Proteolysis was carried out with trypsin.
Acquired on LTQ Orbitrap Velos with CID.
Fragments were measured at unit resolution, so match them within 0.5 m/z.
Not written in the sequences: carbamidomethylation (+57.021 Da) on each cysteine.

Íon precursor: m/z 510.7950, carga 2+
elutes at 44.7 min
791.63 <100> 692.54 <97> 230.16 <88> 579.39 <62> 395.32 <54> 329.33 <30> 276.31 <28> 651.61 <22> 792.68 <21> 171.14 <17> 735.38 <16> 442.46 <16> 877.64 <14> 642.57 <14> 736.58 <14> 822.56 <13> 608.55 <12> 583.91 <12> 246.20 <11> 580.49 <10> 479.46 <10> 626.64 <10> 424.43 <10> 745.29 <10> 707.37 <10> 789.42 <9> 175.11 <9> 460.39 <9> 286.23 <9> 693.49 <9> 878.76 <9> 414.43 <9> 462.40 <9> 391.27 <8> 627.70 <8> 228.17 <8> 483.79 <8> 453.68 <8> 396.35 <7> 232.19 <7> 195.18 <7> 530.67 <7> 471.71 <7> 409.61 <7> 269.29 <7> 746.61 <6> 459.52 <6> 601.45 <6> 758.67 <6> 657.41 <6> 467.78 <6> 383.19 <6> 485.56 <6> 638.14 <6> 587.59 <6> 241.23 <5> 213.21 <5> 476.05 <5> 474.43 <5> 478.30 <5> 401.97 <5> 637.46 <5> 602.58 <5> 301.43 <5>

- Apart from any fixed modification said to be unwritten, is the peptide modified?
  No, none to report.

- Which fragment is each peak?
  175.11 → y(1)
232.19 → y(2)
395.32 → y(3)
579.39 → y(5)
692.54 → y(6)
791.63 → y(7)
460.39 → y(8)++
230.16 → b(2)
329.33 → b(3)
442.46 → b(4)
626.64 → b(6)
213.21 → b(2)-NH3
424.43 → b(4)-H2O
608.55 → b(6)-H2O
301.43 → a(3)
414.43 → a(4)
580.49 → y(5) M+1
693.49 → y(6) M+1
792.68 → y(7) M+1

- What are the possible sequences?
  TQVLALYGR [0.99]